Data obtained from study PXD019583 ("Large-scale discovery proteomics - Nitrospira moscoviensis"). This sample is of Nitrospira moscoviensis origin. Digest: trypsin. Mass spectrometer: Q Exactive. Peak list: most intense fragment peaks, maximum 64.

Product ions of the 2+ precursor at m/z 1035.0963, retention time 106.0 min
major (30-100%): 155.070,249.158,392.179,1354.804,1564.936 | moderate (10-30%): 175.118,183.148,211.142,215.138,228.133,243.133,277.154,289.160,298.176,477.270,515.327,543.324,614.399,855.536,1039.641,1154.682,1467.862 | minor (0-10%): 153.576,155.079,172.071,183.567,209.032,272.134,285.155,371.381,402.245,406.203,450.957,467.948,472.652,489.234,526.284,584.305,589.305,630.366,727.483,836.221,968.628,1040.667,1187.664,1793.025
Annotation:
y1 175.118
y2 289.160
y3 402.245
y4 515.327
y5 614.399
y6 727.483
y7 855.536
y8 968.628
y10 1154.682
y12 1354.804
y14 1564.936
y16 1793.025
b2 277.154
b3 392.179
y2-NH3 272.134
b5-H2O 584.305
a2 249.158
int LP-CO 183.148
int LP 211.142
int LN 228.133
int PIS 298.176
int PISLD 526.284
Best hit: YLDLPISLDALQLVLLNR
Confidence: 99%
Formula: C96H161N23O27
Calculated monoisotopic mass: 2068.1932 Da
Precursor mass error: -7.3 ppm
Explained intensity: 65%
Cleavages seen: 13 of 17
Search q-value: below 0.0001
Protein: Uncharacterized protein (NITMOv2_3176, A0A0K2GF38)
Position in protein: 274-291
Order not shown by the fragments: Y1-L2, P5-I6, S7-L8, D9-A10